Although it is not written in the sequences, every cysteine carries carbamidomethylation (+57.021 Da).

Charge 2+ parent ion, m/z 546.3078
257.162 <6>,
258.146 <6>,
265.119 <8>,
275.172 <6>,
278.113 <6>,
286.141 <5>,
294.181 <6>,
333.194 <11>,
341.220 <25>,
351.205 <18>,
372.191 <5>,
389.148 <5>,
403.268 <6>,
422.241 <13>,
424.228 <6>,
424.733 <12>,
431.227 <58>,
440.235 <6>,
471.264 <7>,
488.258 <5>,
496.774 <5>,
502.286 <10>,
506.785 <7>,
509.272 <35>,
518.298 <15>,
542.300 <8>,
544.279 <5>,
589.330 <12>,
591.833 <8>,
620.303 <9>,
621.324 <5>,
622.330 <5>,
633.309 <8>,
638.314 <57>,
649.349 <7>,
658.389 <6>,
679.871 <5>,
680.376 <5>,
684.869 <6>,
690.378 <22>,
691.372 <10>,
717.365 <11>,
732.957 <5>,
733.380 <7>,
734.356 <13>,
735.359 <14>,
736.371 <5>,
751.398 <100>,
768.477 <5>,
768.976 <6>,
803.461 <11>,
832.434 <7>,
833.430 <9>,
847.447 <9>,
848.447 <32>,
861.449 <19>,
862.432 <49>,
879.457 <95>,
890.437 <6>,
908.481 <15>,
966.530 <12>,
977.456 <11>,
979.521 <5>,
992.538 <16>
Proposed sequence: VLQIESAGFK (confidence 99%)
Chemical formula: C50H82N12O15
Share of listed intensity explained: 57%
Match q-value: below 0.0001
Neutral mass: 1090.601 Da
Assigned peaks: 294.181 [y2], 351.205 [y3], 422.241 [y4], 509.272 [y5], 638.314 [y6], 751.398 [y7], 879.457 [y8], 440.235 [y8++], 992.538 [y9], 496.774 [y9++], 341.220 [b3], 333.194 [y3-H2O], 620.303 [y6-H2O], 861.449 [y8-H2O], 862.432 [y8-NH3], 431.227 [y8-H2O++], 488.258 [y9-NH3++]

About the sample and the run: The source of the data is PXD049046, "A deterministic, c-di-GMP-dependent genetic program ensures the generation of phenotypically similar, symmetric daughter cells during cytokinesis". The material is from Myxococcus xanthus. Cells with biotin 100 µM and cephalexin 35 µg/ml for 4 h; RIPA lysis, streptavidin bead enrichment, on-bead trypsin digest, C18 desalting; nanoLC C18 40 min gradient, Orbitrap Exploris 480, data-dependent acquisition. Sample details: material: cells; treatment: biotin 100 µM and cephalexin 35 µg/ml; time: 4 h; medium: 1% CTT liquid medium; extract: streptavidin enrichment of biotinylated proteins, on-bead tryptic digest. The protease used was trypsin. The instrument was Orbitrap Exploris 480, and the fragmentation method was HCD.